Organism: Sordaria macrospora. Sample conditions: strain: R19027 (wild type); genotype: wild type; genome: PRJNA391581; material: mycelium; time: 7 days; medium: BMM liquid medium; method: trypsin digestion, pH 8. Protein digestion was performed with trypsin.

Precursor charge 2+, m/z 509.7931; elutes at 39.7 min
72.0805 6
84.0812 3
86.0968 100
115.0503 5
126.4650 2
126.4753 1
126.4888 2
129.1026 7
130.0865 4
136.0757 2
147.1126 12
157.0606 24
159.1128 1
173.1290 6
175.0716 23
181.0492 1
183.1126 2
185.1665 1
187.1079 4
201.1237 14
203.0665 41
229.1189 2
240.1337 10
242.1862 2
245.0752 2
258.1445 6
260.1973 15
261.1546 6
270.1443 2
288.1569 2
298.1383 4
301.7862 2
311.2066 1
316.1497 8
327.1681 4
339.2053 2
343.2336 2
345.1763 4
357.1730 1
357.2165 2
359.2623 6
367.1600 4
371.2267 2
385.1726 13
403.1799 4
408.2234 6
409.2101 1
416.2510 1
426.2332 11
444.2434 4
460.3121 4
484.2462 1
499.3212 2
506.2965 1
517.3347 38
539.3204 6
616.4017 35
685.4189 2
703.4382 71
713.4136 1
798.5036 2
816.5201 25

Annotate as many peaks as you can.
147.1126 y1, 260.1973 y2, 359.2623 y3, 460.3121 y4, 517.3347 y5, 616.4017 y6, 703.4382 y7, 816.5201 y8, 203.0665 b2, 316.1497 b3, 403.1799 b4, 129.1026 y1-H2O, 130.0865 y1-NH3, 242.1862 y2-H2O, 499.3212 y5-H2O, 685.4189 y7-H2O, 798.5036 y8-H2O, 298.1383 b3-H2O, 385.1726 b4-H2O, 484.2462 b5-H2O, 175.0716 a2, 288.1569 a3, 159.1128 int(SV-CO), 173.1290 int(LS-CO), 183.1126 int(LS-H2O), 187.1079 int(SV), 201.1237 int(LS), 229.1189 int(DL), 240.1337 int(VGT-H2O), 258.1445 int(VGT), 345.1763 int(SVGT), 371.2267 int(GTVI), 72.0805 imm V, 84.0812 imm K-NH3, 86.0968 imm L/I

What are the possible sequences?
SDLSVGTVIK (prob. 99%)

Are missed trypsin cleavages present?
No site was missed.

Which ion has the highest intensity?
The m/z 86.0968 peak is imm L/I, meaning the immonium ion of leucine or isoleucine.